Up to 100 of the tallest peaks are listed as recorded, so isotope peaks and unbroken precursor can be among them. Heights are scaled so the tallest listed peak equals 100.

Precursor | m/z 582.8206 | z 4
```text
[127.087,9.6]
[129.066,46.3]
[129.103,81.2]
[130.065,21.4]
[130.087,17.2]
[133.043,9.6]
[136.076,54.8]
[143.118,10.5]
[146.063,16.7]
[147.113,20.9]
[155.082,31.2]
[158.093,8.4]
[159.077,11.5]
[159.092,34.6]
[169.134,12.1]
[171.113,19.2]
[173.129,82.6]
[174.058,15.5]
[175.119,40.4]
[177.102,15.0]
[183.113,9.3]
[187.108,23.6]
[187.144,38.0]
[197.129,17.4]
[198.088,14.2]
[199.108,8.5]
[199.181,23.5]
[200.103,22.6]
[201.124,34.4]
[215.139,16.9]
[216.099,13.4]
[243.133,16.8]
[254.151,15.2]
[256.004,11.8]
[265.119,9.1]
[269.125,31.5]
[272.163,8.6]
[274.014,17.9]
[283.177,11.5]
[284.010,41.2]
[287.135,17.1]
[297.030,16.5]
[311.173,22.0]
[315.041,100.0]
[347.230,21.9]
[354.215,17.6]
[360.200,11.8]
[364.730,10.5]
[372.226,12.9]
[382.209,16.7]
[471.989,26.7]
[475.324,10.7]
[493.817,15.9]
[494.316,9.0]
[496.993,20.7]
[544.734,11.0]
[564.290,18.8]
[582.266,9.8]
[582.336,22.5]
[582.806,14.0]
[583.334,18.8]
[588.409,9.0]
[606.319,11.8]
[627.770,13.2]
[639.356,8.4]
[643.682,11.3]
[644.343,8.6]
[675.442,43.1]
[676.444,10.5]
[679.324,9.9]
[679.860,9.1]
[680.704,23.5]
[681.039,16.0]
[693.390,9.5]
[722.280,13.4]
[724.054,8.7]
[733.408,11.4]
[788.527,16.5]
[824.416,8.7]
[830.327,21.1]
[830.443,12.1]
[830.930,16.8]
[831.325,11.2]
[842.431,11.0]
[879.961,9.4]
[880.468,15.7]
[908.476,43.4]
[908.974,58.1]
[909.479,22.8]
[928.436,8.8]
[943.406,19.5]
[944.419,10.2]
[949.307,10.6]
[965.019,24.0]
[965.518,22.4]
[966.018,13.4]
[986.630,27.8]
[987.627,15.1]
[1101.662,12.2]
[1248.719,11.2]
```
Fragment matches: 147.113 y1 +K, 347.230 y3 +TV, 475.324 y4 +K, 588.409 y5 +L, 675.442 y6 +S, 788.527 y7 +I, 986.630 y9 +PT, 493.817 y9++, 1101.662 y10 +D, 1248.719 y11 +F, 693.390 y12++ +H, 879.961 y15++ +VNC[Carbamidomethyl], 908.476 y16++ +G, 965.019 y17++ +I, 643.682 y17+++, 129.066 b2 +AG, 200.103 b3 +A, 287.135 b4 +S, 129.103 y1-H2O, 130.087 y1-NH3, 269.125 b4-H2O, 382.209 b5-H2O, 198.088 internal-GAS-H2O, 216.099 internal-GAS, 254.151 internal-ASI-H2O, 272.163 internal-ASI, 133.043 imm. C(cam), 494.316 y9++ M+1, 676.444 y6 M+1, 880.468 y15++ M+1, 908.974 y16++ M+1, 909.479 y16++ M+2, 965.518 y17++ M+1, 966.018 y17++ M+2, 987.627 y9 M+1
Possible sequences:
* AGASIIGVNC[Carbamidomethyl]HFDPTISLKTVK - 0.99
Mods: carbamidomethylation on C10 | Theoretical neutral mass: 2327.2308 Da | Precursor mass error: +9.7 ppm | Cleavages seen: 16 of 21 | Protein: Betaine--homocysteine S-methyltransferase 1 (BHMT, Q93088) | Position in protein: 208-229 | Taxon: Homo sapiens | Observed mass: 2327.253 Da

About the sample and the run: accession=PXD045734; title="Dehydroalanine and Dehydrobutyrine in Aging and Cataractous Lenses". Origin (species): Homo sapiens. Proteins were digested with trypsin. Instrument = Q Exactive; fragmentation = HCD.